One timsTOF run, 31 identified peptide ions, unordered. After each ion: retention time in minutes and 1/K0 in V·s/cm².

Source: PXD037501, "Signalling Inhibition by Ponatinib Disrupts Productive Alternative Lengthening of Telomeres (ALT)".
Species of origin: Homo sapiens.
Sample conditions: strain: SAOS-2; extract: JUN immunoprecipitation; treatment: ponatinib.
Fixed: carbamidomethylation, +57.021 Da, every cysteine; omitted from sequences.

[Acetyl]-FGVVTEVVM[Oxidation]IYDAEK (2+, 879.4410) RT 90.6 min; 1/K0 = 1.102
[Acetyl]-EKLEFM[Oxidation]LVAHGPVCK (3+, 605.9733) RT 51.6 min; 1/K0 = 0.837
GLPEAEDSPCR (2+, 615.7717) RT 21.1 min; 1/K0 = 0.855
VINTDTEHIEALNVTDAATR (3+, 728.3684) RT 48.7 min; 1/K0 = 0.848
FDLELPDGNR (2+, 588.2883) RT 56.1 min; 1/K0 = 0.835
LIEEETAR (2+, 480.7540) RT 15.4 min; 1/K0 = 0.774
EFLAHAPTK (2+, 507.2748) RT 17.5 min; 1/K0 = 0.817
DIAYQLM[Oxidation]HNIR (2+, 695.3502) RT 39.5 min; 1/K0 = 0.955
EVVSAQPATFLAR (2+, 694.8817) RT 49.7 min; 1/K0 = 0.927
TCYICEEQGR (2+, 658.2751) RT 19.4 min; 1/K0 = 0.875
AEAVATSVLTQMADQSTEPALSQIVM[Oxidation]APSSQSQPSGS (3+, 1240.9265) RT 84.0 min; 1/K0 = 1.112
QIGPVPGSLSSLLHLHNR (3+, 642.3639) RT 67.1 min; 1/K0 = 0.928
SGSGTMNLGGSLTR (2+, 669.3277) RT 31.7 min; 1/K0 = 0.902
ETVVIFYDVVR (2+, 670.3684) RT 74.6 min; 1/K0 = 0.910
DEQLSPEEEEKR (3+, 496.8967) RT 15.2 min; 1/K0 = 0.763
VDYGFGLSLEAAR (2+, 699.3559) RT 67.9 min; 1/K0 = 0.938
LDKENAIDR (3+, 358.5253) RT 12.6 min; 1/K0 = 0.689
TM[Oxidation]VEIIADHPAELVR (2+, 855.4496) RT 47.0 min; 1/K0 = 1.081
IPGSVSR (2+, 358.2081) RT 11.6 min; 1/K0 = 0.690
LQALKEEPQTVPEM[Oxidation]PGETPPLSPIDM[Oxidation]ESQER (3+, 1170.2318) RT 57.0 min; 1/K0 = 1.043
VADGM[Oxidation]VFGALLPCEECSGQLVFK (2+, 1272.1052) RT 80.3 min; 1/K0 = 1.241
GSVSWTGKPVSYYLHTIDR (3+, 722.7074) RT 58.9 min; 1/K0 = 0.913
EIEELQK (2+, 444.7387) RT 16.1 min; 1/K0 = 0.772
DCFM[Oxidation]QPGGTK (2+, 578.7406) RT 15.8 min; 1/K0 = 0.832
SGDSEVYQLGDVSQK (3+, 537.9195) RT 36.7 min; 1/K0 = 0.766
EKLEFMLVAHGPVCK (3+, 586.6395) RT 47.1 min; 1/K0 = 0.842
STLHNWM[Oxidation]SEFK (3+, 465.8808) RT 31.4 min; 1/K0 = 0.717
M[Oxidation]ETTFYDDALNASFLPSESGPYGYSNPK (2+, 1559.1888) RT 79.0 min; 1/K0 = 1.355
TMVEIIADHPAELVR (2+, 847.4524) RT 58.8 min; 1/K0 = 1.081
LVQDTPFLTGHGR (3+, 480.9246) RT 33.5 min; 1/K0 = 0.754
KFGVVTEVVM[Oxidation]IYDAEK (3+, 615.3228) RT 71.3 min; 1/K0 = 0.878